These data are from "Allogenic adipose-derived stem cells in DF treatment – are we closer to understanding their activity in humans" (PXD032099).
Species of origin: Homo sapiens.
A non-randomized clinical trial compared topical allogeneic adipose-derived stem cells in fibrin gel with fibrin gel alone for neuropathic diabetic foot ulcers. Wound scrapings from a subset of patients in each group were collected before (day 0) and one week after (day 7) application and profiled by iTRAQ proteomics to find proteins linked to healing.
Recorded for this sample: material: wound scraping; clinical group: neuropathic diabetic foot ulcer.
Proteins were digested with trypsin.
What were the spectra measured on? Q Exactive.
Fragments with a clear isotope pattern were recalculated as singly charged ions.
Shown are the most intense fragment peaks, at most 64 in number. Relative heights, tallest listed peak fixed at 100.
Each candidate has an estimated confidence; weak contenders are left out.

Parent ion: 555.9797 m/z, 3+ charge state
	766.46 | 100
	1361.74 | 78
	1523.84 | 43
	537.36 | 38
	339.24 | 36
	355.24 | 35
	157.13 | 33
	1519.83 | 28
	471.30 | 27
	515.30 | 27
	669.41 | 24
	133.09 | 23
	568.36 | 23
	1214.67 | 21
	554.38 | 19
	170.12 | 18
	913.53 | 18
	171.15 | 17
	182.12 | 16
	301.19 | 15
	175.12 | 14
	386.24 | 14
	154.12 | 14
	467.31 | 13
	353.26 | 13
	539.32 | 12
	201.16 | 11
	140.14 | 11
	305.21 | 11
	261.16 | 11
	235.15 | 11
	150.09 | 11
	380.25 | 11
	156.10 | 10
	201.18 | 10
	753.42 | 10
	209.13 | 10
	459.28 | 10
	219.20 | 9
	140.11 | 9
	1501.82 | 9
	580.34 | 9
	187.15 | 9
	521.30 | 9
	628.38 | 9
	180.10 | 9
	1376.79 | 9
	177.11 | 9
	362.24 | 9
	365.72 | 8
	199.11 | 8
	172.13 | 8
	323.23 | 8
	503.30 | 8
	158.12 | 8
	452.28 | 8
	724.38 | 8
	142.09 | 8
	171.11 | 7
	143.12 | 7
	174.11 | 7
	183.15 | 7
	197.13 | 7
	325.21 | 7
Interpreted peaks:
- y_1 +R, 175.12
- y_5, 515.30
- y_6 +L, 628.38
- y_12, 1214.67
- b_1 +[+304.2054]-F, 452.28
- b_2 +S, 539.32
- y_7-H2O, 766.46
- b_2-H2O, 521.30
Sequence: [+304.2054]-FSANSARLPGVSR (confidence 0.65)